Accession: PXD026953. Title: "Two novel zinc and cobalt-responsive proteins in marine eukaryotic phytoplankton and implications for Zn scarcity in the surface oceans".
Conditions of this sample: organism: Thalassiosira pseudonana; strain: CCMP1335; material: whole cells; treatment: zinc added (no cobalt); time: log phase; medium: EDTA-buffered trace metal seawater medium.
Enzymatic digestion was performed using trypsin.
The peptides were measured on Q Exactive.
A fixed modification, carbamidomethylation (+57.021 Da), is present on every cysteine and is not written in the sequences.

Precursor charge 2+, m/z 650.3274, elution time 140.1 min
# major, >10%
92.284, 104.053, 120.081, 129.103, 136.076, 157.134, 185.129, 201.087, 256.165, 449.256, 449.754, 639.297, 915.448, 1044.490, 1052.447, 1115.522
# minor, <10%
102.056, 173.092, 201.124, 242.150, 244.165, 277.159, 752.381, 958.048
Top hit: ALAEYIFDTEK
Assignment confidence: almost certain
Lower-ranked matches: none
Mods: none | Precursor mass error: +0.6 ppm | Intensity explained: 77% | Cleavages seen: 5 of 10 | Observed mass: 1298.640 Da
Explained peaks: y5 = 639.297, y6 = 752.381, y7 = 915.448, y8 = 1044.490, y9 = 1115.522, b2 = 185.129, b3 = 256.165, y1-H2O = 129.103, a2 = 157.134, int. AE-CO = 173.092, int. AE = 201.087, immonium E = 102.056, immonium F = 120.081, immonium Y = 136.076